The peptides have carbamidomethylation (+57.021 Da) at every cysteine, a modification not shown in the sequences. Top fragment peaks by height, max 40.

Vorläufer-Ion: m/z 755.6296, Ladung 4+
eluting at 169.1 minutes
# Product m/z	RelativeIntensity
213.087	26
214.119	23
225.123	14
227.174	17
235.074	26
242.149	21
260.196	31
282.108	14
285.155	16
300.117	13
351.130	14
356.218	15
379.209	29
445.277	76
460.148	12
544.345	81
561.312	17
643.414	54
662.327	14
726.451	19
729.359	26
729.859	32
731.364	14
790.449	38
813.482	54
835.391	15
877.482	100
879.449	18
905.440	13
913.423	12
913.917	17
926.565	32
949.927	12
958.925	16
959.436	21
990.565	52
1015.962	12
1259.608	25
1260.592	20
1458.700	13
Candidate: IQHSITAQDHQPTPDSCILSM[+15.9949]VVGQLK
Confidence in the match: 99%
Other candidates: none
Chemical formula: C128H211N37O43S2; Error: -0.3 ppm; Matched intensity: 81%; Backbone bonds with an ion: 13 of 26; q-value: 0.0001; Protein: NTF2-related export protein (NUTF2, A0A674H812); Location: 64-90
Fragment annotation:
y8	877.48
y5	544.35
y4	445.28
y8-CH4SO	813.48
y6	643.41
y9	990.57
y7	790.45
y9-CH4SO	926.57
b13++ iso1	729.86
y2	260.20
b3	379.21
int. PD	213.09
int. SM[+15.9949]	235.07
b13++	729.36
b11	1259.61
b2	242.15
y7-CH4SO	726.45
b5-H2O	561.31
int. IL	227.17
b17++	958.93
int. VGQ	285.16
b15++	835.39
b2-NH3	225.12
int. PDS-H2O	282.11
int. PDS	300.12
int. PDSC	460.15
b17-H2O++	949.93

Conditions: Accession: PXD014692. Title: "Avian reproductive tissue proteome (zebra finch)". Derived from Taeniopygia guttata. The sample: run type: fraction series; extract: RIPA buffer protein extract, SDS-PAGE in-gel tryptic digest. The digest was prepared with trypsin. MS instrument: Q Exactive | fragmentation: HCD.